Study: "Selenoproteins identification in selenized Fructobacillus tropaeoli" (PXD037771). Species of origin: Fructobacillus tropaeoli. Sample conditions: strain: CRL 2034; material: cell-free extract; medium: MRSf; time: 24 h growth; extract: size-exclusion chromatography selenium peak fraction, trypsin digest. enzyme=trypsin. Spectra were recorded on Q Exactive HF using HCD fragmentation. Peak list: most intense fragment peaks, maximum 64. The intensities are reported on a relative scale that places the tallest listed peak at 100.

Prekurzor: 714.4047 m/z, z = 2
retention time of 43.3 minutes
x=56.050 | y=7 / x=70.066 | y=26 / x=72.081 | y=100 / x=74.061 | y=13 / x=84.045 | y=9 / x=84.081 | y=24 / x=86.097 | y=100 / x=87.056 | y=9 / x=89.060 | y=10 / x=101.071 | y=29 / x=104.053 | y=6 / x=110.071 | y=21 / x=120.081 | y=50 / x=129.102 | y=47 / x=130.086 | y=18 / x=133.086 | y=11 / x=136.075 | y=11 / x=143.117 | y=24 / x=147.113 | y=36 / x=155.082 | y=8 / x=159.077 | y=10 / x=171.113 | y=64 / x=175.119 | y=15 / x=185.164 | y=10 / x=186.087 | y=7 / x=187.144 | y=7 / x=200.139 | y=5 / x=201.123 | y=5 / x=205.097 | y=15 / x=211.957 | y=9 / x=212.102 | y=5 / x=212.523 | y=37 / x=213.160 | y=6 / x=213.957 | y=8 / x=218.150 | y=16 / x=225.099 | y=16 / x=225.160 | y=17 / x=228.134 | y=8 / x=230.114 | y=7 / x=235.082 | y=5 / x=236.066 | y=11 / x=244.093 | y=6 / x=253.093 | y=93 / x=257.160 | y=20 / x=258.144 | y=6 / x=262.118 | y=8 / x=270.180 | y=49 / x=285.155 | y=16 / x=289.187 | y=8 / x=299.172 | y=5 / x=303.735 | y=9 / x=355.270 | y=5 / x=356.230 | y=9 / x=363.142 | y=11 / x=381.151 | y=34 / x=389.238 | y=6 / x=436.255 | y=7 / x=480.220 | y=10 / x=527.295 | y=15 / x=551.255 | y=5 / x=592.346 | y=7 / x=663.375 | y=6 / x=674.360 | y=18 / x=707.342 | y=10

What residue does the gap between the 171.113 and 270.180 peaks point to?
The gap is 99.067, which matches valine (V), residue mass 99.068.

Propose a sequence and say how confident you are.
* VAVIGSTHAGVFAAK - high

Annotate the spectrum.
ion	m/z
imm(V)	72.081
imm(T)	74.061
imm(K-NH3)	84.081
imm(L/I)	86.097
imm(H)	110.071
imm(F)	120.081
y1-H2O	129.102
y1-NH3	130.086
a2	143.117
y1	147.113
b2	171.113
VI-CO internal	185.164
y2-H2O	200.139
y2-NH3	201.123
VI internal	213.160
y2	218.150
AGV internal	228.134
IGS internal	258.144
b3	270.180
y3	289.187
y4	436.255
y6	592.346
y7	663.375

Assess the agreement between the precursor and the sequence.
m/z calculated: 714.4039. Resulting error: +1.1 ppm.

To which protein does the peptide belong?
NAD(FAD)-dependent dehydrogenase (FTRO_0010940, A0A3F3GW58), residues 3 to 17 (other genes whose proteins hold it: 1).